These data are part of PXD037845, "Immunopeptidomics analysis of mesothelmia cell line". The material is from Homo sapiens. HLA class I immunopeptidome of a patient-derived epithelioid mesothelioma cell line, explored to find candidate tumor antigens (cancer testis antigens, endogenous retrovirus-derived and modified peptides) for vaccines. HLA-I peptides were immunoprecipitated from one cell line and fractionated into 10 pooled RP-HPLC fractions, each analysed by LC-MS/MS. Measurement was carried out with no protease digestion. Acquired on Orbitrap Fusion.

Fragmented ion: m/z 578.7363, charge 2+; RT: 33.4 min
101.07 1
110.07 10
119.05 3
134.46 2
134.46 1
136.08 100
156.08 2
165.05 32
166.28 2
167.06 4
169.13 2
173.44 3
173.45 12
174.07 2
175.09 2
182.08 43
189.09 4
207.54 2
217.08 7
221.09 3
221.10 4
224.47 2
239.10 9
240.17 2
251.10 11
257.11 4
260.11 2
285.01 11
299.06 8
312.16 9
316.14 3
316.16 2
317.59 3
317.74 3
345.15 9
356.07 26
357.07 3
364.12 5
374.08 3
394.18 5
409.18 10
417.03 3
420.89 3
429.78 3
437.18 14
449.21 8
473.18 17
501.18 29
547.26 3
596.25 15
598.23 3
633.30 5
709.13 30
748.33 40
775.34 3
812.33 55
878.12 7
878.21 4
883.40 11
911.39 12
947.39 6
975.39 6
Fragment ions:
mz,ion
182.08,y1 +Y
345.15,y2 +Y
217.08,b2 +SE
364.12,b3 +M[+15.9949]
501.18,b4 +H
598.23,b5 +P
812.33,b7 +VD
975.39,b8 +Y
775.34,y6-H2O
437.18,b4-CH4SO
633.30,b6-CH4SO
748.33,b7-CH4SO
911.39,b8-CH4SO
189.09,a2
473.18,a4
947.39,a8
312.16,int(PVD)
449.21,int(HPVD)
110.07,imm H
136.08,imm Y
Best match: SEM[+15.9949]HPVDYY [0.99]
Modifications: oxidation on M3
Molecular formula: C51H69N11O18S
Monoisotopic mass: 1155.4543 Da
Bond coverage: 6 of 8
Neutral mass: 1155.458 Da